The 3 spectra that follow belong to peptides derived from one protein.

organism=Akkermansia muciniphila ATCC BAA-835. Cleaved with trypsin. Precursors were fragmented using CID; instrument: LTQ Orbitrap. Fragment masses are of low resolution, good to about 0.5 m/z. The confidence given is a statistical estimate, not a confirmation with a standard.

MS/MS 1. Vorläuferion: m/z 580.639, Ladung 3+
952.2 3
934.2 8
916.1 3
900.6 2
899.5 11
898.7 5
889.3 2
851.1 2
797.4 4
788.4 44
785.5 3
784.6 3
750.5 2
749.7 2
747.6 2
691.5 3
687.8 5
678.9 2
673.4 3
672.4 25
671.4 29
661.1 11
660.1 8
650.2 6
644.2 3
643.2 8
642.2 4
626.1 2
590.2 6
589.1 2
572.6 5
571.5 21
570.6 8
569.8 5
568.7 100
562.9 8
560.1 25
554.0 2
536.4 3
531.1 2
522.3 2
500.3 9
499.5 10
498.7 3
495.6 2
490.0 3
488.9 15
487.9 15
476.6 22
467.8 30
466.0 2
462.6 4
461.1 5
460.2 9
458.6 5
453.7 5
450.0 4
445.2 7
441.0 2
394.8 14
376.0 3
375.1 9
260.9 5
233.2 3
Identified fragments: {"y5": 590.2, "y6 +T": 691.5, "y7 +P": 788.4, "y7^2": 394.8, "y8^2 +T": 445.2, "y13^2": 687.8, "b7": 750.5, "b9^2 +TT": 476.6, "b15^2": 797.4, "b9-18^2": 467.8}
Candidate peptides:
#1 DLHEAIATTPTSWAVK (99%)

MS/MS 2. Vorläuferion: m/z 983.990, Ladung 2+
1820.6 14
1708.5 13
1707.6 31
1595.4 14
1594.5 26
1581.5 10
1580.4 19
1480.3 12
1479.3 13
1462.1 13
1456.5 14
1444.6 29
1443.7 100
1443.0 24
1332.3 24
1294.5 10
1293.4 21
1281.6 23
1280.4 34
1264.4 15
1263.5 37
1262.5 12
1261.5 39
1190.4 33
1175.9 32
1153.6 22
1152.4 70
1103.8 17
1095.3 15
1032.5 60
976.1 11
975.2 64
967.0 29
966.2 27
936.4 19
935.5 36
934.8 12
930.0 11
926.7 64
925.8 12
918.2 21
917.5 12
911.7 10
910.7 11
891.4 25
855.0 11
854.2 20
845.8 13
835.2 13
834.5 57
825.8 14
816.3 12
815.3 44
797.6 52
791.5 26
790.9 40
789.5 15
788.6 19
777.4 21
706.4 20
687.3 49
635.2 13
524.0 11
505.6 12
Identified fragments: {"y5": 635.2, "y6 +A": 706.4, "y7 +A": 777.4, "y10 +NGF": 1095.3, "y11 +G": 1152.4, "y12 +Q": 1280.4, "y13 +Y": 1443.7, "y14^2 +H": 790.9, "y15^2 +S": 834.5, "y17^2 +AL": 926.7, "b5": 524.0, "b6 +Y": 687.3, "b7 +Q": 815.3, "b11": 1190.4, "b12 +A": 1261.5, "b15 +AFD": 1594.5, "b16 +I": 1707.6, "b17 +L": 1820.6, "b8-18": 854.2, "p-18^2": 975.2, "b7 M+1": 816.3, "b8-18 M+1": 855.0, "y11 M+1": 1153.6, "b12 M+1": 1262.5, "y12 M+1": 1281.6, "y13 M+1": 1444.6, "b15 M+1": 1595.4, "b16 M+1": 1708.5}
Candidate peptides:
#1 DALSHYQGNGFAAFDILK (99%)

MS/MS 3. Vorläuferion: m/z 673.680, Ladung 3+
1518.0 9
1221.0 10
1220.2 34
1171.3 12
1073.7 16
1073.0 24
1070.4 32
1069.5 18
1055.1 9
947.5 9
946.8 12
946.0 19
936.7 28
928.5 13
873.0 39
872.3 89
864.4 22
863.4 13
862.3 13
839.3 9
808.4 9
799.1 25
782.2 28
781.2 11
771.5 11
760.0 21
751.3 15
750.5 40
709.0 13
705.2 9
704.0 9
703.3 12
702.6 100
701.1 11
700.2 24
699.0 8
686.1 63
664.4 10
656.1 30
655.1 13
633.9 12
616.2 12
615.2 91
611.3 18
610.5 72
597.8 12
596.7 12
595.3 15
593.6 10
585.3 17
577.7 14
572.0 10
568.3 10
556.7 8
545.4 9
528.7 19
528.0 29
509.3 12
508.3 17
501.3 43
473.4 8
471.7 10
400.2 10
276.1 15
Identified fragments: {"y5": 615.2, "y6 +A": 686.1, "y7 +L": 799.1, "y7^2": 400.2, "b5": 585.3, "b6 +D": 700.2, "b11": 1220.2, "b11^2": 610.5, "b13^2 +LA": 702.6, "b14^2 +N": 760.0, "b15^2 +P": 808.4, "y7-18": 781.2, "y7-17": 782.2, "y2 or b2": 276.1, "y4 or b9^2": 501.3, "b16-18^2 or y16-18^2": 863.4, "y16^2 or b16^2": 872.3, "b17^2 or y17^2": 936.7, "y5 M+1": 616.2, "b6 M+1": 701.1}
Candidate peptides:
#1 FQPVLDSQSAFLANPQEK (99%)

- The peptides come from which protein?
  Tetratricopeptide TPR_2 repeat protein (Amuc_0025, B2UL83).

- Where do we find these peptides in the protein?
  DALSHYQGNGFAAFDILK (461-478), DLHEAIATTPTSWAVK (499-514), FQPVLDSQSAFLANPQEK (515-532).

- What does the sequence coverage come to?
  Residue count: 52 covered of 777 total (7%).